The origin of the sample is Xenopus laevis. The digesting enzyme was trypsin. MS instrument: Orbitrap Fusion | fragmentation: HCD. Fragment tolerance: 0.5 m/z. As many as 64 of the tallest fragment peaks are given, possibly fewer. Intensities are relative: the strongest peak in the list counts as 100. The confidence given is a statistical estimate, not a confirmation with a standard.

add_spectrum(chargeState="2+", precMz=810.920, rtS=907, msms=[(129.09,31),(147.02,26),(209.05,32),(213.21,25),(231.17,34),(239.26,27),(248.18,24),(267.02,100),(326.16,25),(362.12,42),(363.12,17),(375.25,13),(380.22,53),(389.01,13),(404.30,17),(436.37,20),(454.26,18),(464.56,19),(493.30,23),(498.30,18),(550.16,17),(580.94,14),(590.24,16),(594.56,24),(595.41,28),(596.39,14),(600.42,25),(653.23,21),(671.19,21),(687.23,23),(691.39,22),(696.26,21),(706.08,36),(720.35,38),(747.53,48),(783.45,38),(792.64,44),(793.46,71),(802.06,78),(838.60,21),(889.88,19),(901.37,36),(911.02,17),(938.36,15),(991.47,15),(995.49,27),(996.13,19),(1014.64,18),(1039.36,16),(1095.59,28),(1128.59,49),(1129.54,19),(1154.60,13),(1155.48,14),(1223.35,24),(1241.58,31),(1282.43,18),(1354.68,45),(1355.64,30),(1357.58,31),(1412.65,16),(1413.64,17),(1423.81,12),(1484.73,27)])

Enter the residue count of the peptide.
The peptide is 14 residues long.

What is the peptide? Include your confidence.
HELLNLSSSNHLEK (near certain, 99%)

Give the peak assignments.
147.02 y1; 901.37 y8; 1128.59 y10; 1241.58 y11; 1354.68 y12; 267.02 b2; 380.22 b3; 493.30 b4; 720.35 b6; 404.30 b7^2; 1095.59 b10; 129.09 y1-H2O; 362.12 b3-H2O; 590.24 b5-NH3; 802.06 precursor-H2O^2; 1129.54 y10+i; 1355.64 y12+i

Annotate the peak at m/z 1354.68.
m/z 1354.68 represents y12, namely the last 12 residues (LLNLSSSNHLEK), charge 1+.

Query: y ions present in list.
y1, y8, y10, y11 and y12.

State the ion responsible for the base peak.
At m/z 267.02 the ion is b2, which denotes the first 2 residues (HE), charge 1+.